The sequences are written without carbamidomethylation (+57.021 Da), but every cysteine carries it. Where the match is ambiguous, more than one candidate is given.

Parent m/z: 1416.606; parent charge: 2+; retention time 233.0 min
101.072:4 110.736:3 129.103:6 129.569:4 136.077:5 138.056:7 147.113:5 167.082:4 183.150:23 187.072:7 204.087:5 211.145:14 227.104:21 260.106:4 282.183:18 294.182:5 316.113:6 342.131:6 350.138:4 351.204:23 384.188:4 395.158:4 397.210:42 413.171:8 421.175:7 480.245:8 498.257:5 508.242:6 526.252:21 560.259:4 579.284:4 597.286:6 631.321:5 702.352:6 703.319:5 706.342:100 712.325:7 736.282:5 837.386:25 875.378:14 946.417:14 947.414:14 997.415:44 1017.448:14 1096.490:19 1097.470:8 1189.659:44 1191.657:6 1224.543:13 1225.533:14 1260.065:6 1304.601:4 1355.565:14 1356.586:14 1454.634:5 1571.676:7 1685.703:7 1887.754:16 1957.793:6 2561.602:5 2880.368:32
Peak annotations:
147.113	y1
294.182	y2
351.204	y3
480.245	y4
706.342	y6
837.386	y7
997.415	y8
1096.490	y9
1224.543	y10
1355.565	y11
1454.634	y12
1957.793	y17
187.072	b2
316.113	b3
413.171	b4
526.252	b5
597.286	b6
712.325	b7
875.378	b8
946.417	b9
1017.448	b10
129.103	y1-H2O
395.158	b4-H2O
508.242	b5-H2O
579.284	b6-H2O
498.257	a5
183.150	PI-CO internal
211.145	PI internal
227.104	EP internal
260.106	MQ internal
282.183	PIA internal
342.131	DEP internal
350.138	ADY internal
397.210	PIAD internal
421.175	ADYA internal
101.072	Q immonium
136.077	Y immonium
947.414	b9 iso1
Ranked matches:
1) ADEPIADYAAMDDVMQVCMPEEGFK (confidence 99%)
Modified residues: only the fixed ones; Elemental formula: C120H182N28O43S4; Cleavages seen: 20 of 24; Organism: Homo sapiens; Observed mass: 2831.197 Da; Order taken from the database: A1-D2, M11-D13, P20-E21

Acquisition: Derived from Homo sapiens. Proteins were cut into peptides with trypsin. Fragmented by HCD.